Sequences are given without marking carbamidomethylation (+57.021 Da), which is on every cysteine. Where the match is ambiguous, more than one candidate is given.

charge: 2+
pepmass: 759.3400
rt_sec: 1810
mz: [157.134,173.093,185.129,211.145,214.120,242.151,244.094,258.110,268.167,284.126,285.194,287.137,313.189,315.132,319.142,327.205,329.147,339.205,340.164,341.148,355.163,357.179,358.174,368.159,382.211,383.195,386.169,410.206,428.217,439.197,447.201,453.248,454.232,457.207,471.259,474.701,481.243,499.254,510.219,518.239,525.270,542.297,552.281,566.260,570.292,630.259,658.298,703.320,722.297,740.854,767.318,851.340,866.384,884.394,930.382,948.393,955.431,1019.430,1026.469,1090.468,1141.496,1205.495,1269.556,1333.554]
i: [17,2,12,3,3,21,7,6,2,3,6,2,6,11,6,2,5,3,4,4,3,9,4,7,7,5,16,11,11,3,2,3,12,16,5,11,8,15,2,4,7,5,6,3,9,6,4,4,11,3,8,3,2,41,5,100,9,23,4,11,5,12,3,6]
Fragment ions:
319.142: y2
447.201: y3
518.239: y4
722.297: y6
851.340: y7
948.393: y8
474.701: y8++
1019.430: y9
510.219: y9++
1090.468: y10
1205.495: y11
1333.554: y13
185.129: b2
242.151: b3
313.189: b4
428.217: b5
499.254: b6
570.292: b7
658.298: y6-CH4SO
884.394: y8-CH4SO
930.382: y8-H2O
955.431: y9-CH4SO
1026.469: y10-CH4SO
1141.496: y11-CH4SO
630.259: y12-NH3++
1269.556: y13-CH4SO
410.206: b5-H2O
481.243: b6-H2O
552.281: b7-H2O
157.134: a2
285.194: a4
471.259: a6
542.297: a7
244.094: internal-GAD
258.110: internal-ADA
284.126: internal-PEG
315.132: internal-GADA
329.147: internal-ADAA
355.163: internal-DAAP
357.179: internal-LGAD
Putative peptide: ALGADAAPEGM[Oxidation]AQHY
ID confidence: 99%
Chemical formula: C64H96N18O23S | Monoisotopic mass: 1516.6616 Da | Mass error: +2.5 ppm | Bonds covered: 11 of 14 | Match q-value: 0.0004 | Protein: Mannosyl-oligosaccharide 1,2-alpha-mannosidase IA (MAN1A1, P33908) | Position in protein: 483-497 | Organism: Homo sapiens | Precursor neutral mass: 1516.665 Da | Stretches of unproven order: A1-L2, G10-M11, H14-Y15

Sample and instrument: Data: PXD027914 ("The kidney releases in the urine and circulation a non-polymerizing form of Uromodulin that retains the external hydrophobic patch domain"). In terms of species, the sample is from Homo sapiens. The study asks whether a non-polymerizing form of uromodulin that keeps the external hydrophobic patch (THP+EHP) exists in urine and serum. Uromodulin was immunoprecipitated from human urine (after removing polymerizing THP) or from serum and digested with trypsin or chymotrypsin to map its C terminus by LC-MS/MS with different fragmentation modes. The sample: method: Orbitrap Fusion Lumos, chymotrypsin digest, EThcD. Peptides were generated by digestion with chymotrypsin. The data were collected using HCD fragmentation.